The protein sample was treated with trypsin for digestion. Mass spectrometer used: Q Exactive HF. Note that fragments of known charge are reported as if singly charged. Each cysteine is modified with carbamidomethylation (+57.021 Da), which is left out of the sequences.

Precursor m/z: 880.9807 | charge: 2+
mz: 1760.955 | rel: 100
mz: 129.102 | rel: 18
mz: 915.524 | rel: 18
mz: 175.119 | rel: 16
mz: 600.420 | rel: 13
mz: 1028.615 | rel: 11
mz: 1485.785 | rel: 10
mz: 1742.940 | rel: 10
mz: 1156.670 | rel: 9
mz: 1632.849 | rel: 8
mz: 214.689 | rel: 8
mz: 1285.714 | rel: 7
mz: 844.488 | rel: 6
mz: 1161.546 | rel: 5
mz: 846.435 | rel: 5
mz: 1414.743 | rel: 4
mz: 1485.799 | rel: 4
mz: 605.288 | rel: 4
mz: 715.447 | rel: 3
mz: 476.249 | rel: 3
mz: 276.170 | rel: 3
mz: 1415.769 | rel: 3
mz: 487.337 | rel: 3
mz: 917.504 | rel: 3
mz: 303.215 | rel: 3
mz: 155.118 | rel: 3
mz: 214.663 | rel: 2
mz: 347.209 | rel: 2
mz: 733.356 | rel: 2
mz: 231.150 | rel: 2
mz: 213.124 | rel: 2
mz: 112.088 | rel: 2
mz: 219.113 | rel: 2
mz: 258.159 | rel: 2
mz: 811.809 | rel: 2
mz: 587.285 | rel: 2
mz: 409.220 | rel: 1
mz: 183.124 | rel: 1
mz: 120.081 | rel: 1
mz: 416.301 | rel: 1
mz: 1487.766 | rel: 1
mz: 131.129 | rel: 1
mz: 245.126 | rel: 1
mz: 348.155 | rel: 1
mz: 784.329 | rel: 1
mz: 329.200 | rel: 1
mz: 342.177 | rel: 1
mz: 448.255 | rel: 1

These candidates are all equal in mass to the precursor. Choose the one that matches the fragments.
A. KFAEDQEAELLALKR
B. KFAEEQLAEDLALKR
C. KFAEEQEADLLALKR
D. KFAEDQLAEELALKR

Choose B, KFAEEQLAEDLALKR.

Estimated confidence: confident
Marked peaks: 112.088 = imm(R-NH3) | 120.081 = imm(F) | 175.119 = y(1) | 219.113 = internal FA | 258.159 = b(2)-H2O | 276.170 = b(2) | 303.215 = y(2) | 329.200 = b(3)-H2O | 347.209 = b(3) | 348.155 = internal FAE | 416.301 = y(3) | 448.255 = a(4) | 476.249 = b(4) | 487.337 = y(4) | 587.285 = b(5)-H2O | 600.420 = y(5) | 605.288 = b(5) | 715.447 = y(6) | 733.356 = b(6) | 844.488 = y(7) | 846.435 = b(7) | 915.524 = y(8) | 1028.615 = y(9) | 1156.670 = y(10) | 1161.546 = b(10) | 1285.714 = y(11) | 1414.743 = y(12) | 1485.785 = y(13) | 1632.849 = y(14) | 1760.955 = p